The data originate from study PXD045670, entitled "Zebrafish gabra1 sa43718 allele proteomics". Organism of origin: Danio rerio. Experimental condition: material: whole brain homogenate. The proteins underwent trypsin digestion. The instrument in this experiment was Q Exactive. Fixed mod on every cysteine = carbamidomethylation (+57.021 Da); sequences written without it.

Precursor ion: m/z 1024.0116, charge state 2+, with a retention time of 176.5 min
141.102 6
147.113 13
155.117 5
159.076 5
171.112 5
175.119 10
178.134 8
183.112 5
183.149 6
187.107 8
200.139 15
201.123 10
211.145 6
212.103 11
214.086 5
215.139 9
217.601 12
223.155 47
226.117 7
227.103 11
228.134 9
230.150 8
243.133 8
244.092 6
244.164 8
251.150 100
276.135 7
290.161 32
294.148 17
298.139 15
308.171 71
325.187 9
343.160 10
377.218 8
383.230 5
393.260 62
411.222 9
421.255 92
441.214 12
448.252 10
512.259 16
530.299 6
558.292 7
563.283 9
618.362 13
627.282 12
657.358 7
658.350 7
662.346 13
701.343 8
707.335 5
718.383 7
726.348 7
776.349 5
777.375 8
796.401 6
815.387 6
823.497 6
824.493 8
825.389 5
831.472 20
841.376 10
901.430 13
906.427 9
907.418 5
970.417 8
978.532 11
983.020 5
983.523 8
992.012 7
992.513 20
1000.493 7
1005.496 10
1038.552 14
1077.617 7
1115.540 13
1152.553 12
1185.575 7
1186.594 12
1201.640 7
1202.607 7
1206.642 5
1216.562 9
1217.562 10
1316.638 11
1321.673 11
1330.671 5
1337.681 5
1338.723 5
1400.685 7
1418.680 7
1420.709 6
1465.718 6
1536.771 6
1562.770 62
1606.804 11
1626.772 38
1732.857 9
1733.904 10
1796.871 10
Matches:
- HLGIPEAIFVEDVDAFM[Oxidation]K (0.99)
Formula: C94H143N21O28S | Calculated monoisotopic mass: 2046.0132 Da | Precursor mass error: -2.2 ppm | Bonds covered: 15 of 17 | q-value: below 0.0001 | Source protein: Prefoldin subunit 3 (vbp1, Q503D5) | Position in protein: 18-35
Fragment ions: 251.150 is b2 | 421.255 is b4 | 308.171 is b3 | 1562.770 is y14-CH4SO | 393.260 is a4 | 223.155 is a2 | 1626.772 is y14 | 290.161 is b3-H2O | 831.472 is b8 | 294.148 is y2 | 512.259 is y4 | 298.139 is internal-PEA | 662.346 is y6-CH4SO | 147.113 is y1 | 1152.553 is y10-CH4SO | 627.282 is y5 | 441.214 is y3 | 1321.673 is b12 | 1606.804 is b15 | 978.532 is b9 | 227.103 is internal-PE | 448.252 is y4-CH4SO | 841.376 is y7 | 1217.562 is y10 13C | 1796.871 is y16 | 411.222 is internal-IPEA | 563.283 is y5-CH4SO | 1216.562 is y10 | 377.218 is y3-CH4SO | 230.150 is y2-CH4SO | 970.417 is y8 | 777.375 is y7-CH4SO | 718.383 is b7 | 657.358 is internal-PEAIFV | 1400.685 is y12 | 558.292 is internal-PEAIF | 726.348 is y6 | 1077.617 is b10 | 992.012 is parent-CH4SO++ | 276.135 is y2-H2O | 183.149 is internal-IP-CO | 211.145 is internal-IP | 530.299 is b10-H2O++ | 1465.718 is y13-CH4SO | 171.112 is internal-LG | 1206.642 is b11